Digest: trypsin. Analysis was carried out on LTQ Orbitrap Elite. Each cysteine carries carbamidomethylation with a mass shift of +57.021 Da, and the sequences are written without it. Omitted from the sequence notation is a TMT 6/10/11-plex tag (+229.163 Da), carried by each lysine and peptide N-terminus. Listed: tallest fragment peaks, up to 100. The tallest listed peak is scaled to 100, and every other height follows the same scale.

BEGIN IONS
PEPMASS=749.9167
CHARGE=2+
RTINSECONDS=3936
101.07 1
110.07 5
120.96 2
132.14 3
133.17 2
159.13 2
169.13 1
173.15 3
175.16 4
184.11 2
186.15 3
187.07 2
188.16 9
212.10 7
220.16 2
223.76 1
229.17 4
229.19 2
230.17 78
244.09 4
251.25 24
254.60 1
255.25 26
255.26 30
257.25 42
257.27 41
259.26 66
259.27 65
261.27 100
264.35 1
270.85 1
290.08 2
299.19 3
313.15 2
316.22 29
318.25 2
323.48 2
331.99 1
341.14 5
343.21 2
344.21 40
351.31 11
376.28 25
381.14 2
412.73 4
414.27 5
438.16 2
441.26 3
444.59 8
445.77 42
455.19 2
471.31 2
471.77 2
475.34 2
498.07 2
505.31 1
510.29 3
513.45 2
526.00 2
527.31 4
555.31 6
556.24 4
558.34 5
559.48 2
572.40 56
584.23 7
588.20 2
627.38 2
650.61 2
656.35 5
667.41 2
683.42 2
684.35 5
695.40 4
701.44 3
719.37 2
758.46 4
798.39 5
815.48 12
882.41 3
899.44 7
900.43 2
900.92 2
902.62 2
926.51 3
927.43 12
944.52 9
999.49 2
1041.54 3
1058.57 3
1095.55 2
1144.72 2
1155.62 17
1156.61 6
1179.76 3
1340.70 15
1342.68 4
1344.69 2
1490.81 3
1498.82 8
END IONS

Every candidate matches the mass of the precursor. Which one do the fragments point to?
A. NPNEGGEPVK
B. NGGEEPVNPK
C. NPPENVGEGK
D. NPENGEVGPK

A - NPNEGGEPVK. Count the b and y ions that match: 15 for A, 3 for B, 5 for C and 8 for D.

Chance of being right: 99%
Assigned peaks: {"y1+": 376.28, "y2+": 475.34, "y3+": 572.40, "y4+": 701.44, "y5+": 758.46, "y6+": 815.48, "y7+": 944.52, "y8+": 1058.57, "y9+": 1155.62, "b1+": 344.21, "b2+": 441.26, "b3+": 555.31, "b4+": 684.35, "b6+": 798.39, "b7+": 927.43, "y4-H2O+": 683.42, "y7-H2O+": 926.51, "y8-NH3+": 1041.54, "a1+": 316.22, "a3+": 527.31, "a4+": 656.35, "a7+": 899.44, "precursor+": 1498.82, "internal EGG": 244.09, "internal PNE": 341.14, "internal PNEGG": 455.19, "internal PNEGGE": 584.23, "whole tag": 230.17}